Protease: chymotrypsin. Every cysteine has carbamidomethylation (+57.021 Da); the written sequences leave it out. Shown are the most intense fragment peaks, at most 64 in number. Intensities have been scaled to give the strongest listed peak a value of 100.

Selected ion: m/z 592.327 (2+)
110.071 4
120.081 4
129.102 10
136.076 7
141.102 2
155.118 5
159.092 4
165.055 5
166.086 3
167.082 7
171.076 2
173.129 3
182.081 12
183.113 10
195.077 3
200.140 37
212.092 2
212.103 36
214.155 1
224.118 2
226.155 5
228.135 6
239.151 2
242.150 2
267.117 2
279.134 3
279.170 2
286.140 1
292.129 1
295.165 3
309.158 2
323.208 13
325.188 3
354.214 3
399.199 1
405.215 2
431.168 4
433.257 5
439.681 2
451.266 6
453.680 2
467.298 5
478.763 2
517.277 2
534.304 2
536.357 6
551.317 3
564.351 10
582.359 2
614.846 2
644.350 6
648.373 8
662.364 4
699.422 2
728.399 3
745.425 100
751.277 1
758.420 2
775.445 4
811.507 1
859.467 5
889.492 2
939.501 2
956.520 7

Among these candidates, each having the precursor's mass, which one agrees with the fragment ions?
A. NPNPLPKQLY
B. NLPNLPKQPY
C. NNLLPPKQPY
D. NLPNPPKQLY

D, namely NLPNPPKQLY. Count of matched b and y ions: 6 for A, 8 for B, 2 for C and 11 for D.

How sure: 99%
Fragment matches: 136.076 [imm(Y)] | 182.081 [y_1] | 200.140 [a_2] | 212.103 [PN internal] | 214.155 [QL-CO internal] | 226.155 [PK internal] | 228.135 [b_2] | 242.150 [QL internal] | 295.165 [y_2] | 309.158 [PNP internal] | 323.208 [PPK internal] | 325.188 [b_3] | 354.214 [PKQ internal] | 405.215 [y_3-H2O] | 451.266 [PPKQ internal] | 467.298 [PKQL internal] | 478.763 [y_8++] | 534.304 [PNPPK internal] | 551.317 [y_4] | 564.351 [PPKQL internal] | 648.373 [y_5] | 662.364 [PNPPKQ internal] | 728.399 [y_6-NH3] | 745.425 [y_6] | 859.467 [y_7] | 889.492 [b_8] | 939.501 [y_8-NH3] | 956.520 [y_8]